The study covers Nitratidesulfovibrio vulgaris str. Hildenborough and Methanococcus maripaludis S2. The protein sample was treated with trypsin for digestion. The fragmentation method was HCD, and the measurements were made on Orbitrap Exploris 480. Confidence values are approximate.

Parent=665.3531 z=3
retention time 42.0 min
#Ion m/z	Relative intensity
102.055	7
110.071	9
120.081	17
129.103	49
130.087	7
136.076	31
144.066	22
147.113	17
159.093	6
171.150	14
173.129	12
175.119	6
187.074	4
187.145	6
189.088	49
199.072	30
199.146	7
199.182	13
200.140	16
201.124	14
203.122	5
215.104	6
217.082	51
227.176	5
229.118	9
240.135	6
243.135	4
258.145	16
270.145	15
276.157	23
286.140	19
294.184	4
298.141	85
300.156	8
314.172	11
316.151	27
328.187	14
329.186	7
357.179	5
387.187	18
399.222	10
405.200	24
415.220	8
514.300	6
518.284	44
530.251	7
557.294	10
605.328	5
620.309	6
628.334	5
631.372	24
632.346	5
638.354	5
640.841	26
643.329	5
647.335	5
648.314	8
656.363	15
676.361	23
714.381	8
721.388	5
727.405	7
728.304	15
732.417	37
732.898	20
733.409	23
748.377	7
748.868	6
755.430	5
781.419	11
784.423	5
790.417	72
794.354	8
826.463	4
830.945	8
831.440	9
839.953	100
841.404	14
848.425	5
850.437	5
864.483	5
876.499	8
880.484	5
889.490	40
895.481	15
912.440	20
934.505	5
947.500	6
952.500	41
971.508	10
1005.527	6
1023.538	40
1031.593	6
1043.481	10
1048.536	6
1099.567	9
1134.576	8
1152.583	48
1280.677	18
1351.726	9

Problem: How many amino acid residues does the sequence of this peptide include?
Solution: 18 residues.

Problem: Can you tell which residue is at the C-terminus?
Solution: K (lysine).

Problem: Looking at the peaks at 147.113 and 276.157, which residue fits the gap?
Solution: Subtraction gives 129.044, which matches the residue mass of glutamate (E) (129.043).

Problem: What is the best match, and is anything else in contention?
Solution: DTVVDLAKEAGYTIIEEK
Certainty: confident

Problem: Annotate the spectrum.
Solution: 102.055 imm. E; 129.103 y1-H2O; 130.087 y1-NH3; 136.076 imm. Y; 147.113 y1; 171.150 internal VV-CO; 173.129 internal TV-CO; 189.088 a2; 199.072 b2-H2O; 199.146 internal VV; 199.182 internal II-CO; 200.140 internal AK; 201.124 internal TV; 215.104 internal VD; 217.082 b2; 227.176 internal II; 229.118 internal DL; 243.135 internal IE; 258.145 y2-H2O; 276.157 y2; 298.141 b3-H2O; 300.156 internal DLA; 314.172 internal VVD; 316.151 b3; 328.187 internal VDL; 329.186 internal AKE; 387.187 y3-H2O; 399.222 internal VDLA; 405.200 y3; 415.220 b4; 518.284 y4; 530.251 b5; 631.372 y5; 640.841 y11 2+; 643.329 b6; 676.361 y12 2+; 732.417 y6; 732.898 y13 2+; 781.419 y14-H2O 2+; 790.417 y14 2+; 830.945 y15-H2O 2+; 831.440 y15-NH3 2+; 839.953 y15 2+; 880.484 y16-H2O 2+; 889.490 y16 2+; 895.481 y7; 952.500 y8; 971.508 b9; 1005.527 y9-H2O; 1023.538 y9; 1099.567 b11; 1134.576 y10-H2O; 1152.583 y10; 1280.677 y11; 1351.726 y12

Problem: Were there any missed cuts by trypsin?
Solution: 1 left uncut: after K8.

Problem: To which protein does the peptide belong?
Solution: Branched-chain-amino-acid aminotransferase (ilvE, Q6M0Y6, Methanococcus maripaludis), residues 209 to 226.

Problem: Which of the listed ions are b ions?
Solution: b2, b3, b4, b5, b6, b9 and b11.

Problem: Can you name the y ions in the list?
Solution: y1, y2, y3, y4, y5, y6, y7, y8, y9, y10, y11, y12, y13, y14, y15 and y16.